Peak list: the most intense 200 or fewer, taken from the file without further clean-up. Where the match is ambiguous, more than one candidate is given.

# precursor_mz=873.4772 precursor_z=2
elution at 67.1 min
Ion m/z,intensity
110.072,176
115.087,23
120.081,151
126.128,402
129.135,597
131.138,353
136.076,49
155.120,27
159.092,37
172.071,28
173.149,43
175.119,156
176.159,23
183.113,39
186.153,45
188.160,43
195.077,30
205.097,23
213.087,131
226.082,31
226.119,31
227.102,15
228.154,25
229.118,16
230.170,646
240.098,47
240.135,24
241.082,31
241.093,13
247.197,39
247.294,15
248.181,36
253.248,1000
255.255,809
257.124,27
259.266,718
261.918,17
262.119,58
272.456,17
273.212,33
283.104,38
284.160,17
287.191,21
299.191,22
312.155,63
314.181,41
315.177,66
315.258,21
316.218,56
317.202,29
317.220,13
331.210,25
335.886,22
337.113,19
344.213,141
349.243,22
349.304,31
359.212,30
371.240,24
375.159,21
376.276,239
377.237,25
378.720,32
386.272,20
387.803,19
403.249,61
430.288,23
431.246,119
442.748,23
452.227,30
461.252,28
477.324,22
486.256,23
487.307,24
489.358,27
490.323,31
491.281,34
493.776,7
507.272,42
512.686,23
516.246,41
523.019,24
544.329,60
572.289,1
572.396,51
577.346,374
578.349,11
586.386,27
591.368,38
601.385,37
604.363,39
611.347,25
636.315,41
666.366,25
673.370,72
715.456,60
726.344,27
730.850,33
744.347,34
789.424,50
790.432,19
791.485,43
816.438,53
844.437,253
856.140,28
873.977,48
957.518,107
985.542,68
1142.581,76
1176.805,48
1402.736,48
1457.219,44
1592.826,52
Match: (+229.16)-NSLEGNIPDVFGVR (prob. 0.99)
Modified residues: a TMT 6/10/11-plex tag on the N-terminus
Elemental formula: C74[13C]4H125N20[15N]O24
Matched intensity: 41%
Bonds covered: 9 of 13
Protein match: Leucine-rich repeat-containing N-terminal plant-type domain-containing protein (KIW84_057927, A0A9D4X4H5)
Organism: Pisum sativum
Observed mass: 1744.940 Da
Order taken from the database: G5-N6, P8-D9, V10-F11, G12-V13
Peak labels:
- 175.119: y1+
- 331.210: y3+
- 577.346: y5+
- 789.424: y7+
- 1402.736: y13+
- 344.213: b1+
- 431.246: b2+
- 544.329: b3+
- 673.370: b4+
- 844.437: b6+
- 957.518: b7+
- 314.181: y3-NH3+
- 461.252: y4-NH3+
- 316.218: a1+
- 403.249: a2+
- 816.438: a6+
- 312.155: PDV internal
- 516.246: PDVFG internal
- 120.081: immonium F
- 230.170: cleaved tag
- 126.128: tag reporter
- 129.135: tag reporter
- 131.138: tag reporter
- 317.220: a1+ iso1
- 578.349: y5+ iso1
- 790.432: y7+ iso1

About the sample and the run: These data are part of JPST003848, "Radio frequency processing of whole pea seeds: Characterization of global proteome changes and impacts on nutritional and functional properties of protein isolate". The sample originates from Lathyrus oleraceus subsp. oleraceus. Recorded for this sample: material: seed protein isolate. enzyme=trypsin. Instrument of acquisition: Q Exactive.